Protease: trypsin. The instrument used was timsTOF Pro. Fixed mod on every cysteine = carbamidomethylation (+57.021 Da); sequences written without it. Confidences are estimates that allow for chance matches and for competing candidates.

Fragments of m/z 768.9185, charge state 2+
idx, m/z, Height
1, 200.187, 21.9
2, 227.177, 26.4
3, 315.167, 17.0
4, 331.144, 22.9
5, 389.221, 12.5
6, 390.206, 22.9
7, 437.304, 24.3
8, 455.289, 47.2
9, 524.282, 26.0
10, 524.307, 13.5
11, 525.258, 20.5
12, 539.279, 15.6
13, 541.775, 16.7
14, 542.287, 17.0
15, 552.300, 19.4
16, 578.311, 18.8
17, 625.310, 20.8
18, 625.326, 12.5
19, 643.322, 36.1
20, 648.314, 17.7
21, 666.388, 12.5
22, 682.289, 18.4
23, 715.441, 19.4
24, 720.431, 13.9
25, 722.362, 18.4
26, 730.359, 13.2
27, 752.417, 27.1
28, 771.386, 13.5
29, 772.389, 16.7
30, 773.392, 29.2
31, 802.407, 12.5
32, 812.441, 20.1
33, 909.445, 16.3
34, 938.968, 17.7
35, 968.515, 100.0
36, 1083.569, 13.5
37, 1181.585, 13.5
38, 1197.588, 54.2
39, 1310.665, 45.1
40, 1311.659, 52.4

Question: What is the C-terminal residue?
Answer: Lysine [K].

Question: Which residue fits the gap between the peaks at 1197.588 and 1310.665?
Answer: Delta = 113.077; match: leucine or isoleucine (L/I) (residue mass 113.084).

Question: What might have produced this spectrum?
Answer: IIIDNPVFTEFTK
Probability: 99%

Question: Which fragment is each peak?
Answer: 968.515 = y8 | 1197.588 = y10 | 1311.659 = y11 isotope | 455.289 = b4 | 1310.665 = y11 | 227.177 = b2 | 524.282 = y4 | 552.300 = b5-NH3 | 541.775 = y9 2+ | 772.389 = y6 | 625.326 = y5 | 666.388 = b6

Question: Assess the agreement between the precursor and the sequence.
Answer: Error -0.7 ppm vs. calculated m/z 768.9190.